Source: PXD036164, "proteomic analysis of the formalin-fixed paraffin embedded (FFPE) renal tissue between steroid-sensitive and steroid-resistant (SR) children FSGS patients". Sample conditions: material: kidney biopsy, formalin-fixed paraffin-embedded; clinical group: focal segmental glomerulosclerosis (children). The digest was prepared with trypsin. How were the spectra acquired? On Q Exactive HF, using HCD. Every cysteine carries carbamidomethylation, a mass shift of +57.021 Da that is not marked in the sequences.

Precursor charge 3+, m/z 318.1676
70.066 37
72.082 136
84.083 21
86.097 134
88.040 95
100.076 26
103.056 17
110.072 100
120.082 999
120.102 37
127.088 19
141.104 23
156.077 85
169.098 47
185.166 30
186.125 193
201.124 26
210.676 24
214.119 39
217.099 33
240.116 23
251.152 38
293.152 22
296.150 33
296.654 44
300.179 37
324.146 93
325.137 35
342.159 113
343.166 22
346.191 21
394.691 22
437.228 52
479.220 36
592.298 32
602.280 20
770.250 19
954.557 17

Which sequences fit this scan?
FNVLHWH [98%]

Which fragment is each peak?
  72.082 Imm-V
  86.097 Imm-L/I
  110.072 Imm-H
  120.082 Imm-F
  156.077 y1
  186.125 int. NV-28
  214.119 int. NV
  240.116 y3^2
  251.152 int. LH
  296.654 y4^2
  324.146 y2-18
  342.159 y2
  346.191 y5^2
  394.691 y6-17^2
  479.220 y3
  592.298 y4

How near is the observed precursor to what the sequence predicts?
The calculated m/z equals 318.1644; accordingly, the error equals +9.9 ppm.

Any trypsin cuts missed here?
No missed sites.

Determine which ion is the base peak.
Ion Imm-F is the peak at m/z 120.082: the immonium ion of phenylalanine.

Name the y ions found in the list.
y1, y2, y3, y4 and y5.